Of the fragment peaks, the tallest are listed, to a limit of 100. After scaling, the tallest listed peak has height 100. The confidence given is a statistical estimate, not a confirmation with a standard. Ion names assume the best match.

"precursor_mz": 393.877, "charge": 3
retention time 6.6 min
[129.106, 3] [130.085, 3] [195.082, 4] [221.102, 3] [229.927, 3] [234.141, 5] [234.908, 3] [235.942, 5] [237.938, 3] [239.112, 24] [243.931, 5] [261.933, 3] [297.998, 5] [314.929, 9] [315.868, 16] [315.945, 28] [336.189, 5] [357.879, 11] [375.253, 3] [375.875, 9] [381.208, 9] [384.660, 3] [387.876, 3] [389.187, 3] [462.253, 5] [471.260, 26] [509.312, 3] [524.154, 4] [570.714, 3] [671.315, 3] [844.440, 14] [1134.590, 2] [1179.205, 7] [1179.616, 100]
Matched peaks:
234.141: y2 +SK
381.208: y3 +F
509.312: y4 +K
844.440: y7 +STF
471.260: y8^2+ +P
239.112: b2 +TH
671.315: b6
130.085: y1-17
462.253: y8-18^2+
221.102: b2-18
387.876: p-18^3+
1179.616: p
Best hit: THPSTFKFSK
Confidence: high, 99%
Calculated monoisotopic mass: 1178.6084 Da
Organism: Dicentrarchus labrax
Order not fixed by the main ion series: T1-H2, S4-F6, S9-K10

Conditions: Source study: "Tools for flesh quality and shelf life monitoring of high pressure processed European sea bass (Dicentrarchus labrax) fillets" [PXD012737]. Sample species: Dicentrarchus labrax. Myofibrillar (Tris/DTT/SDS) or sarcoplasmic (Tris) muscle extracts, acrylamide alkylation, short-GeLC in-gel trypsin digestion, C18 cleanup; nanoLC ChromXP C18 45 min gradient, TripleTOF 5600, IDA library of pooled mixture then SWATH per pool. The sample: run type: pooled QC. The protein sample was treated with trypsin for digestion. The instrument in this experiment was TripleTOF 5600.